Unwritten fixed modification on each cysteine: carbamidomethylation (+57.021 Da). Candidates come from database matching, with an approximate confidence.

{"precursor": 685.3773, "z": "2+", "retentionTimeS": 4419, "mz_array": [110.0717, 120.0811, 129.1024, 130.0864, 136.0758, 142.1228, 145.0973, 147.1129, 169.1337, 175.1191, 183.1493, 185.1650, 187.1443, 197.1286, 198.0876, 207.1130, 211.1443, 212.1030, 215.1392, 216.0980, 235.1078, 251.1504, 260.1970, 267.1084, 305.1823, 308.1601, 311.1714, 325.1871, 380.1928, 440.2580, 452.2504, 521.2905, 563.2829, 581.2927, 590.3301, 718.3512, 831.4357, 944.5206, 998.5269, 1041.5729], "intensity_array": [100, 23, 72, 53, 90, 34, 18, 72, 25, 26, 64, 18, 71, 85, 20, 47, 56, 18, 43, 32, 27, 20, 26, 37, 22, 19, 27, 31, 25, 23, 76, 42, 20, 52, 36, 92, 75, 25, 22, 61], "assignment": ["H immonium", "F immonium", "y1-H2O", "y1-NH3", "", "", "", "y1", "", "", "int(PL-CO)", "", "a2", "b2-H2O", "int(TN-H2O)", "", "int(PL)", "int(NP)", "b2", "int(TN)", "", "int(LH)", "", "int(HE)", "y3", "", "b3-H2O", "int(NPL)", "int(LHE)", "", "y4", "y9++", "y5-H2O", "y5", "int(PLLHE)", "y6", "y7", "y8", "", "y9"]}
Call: ITNPLLHEFGTK (99%)
Chemical formula: C63H100N16O18
Calculated monoisotopic mass: 1368.7402 Da
Matched intensity: 78%
Backbone bonds with an ion: 9 of 11
Observed mass: 1368.740 Da
Order not shown by the fragments: I1-T2, G10-T11

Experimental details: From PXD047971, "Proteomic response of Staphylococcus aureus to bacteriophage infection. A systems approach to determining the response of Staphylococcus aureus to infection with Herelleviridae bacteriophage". The sample material stems from Staphylococcus aureus. Sample conditions: strain: SA191REV (sequence type 239); material: cells; medium: LB. The digest was prepared with trypsin. These spectra were measured on Q Exactive HF.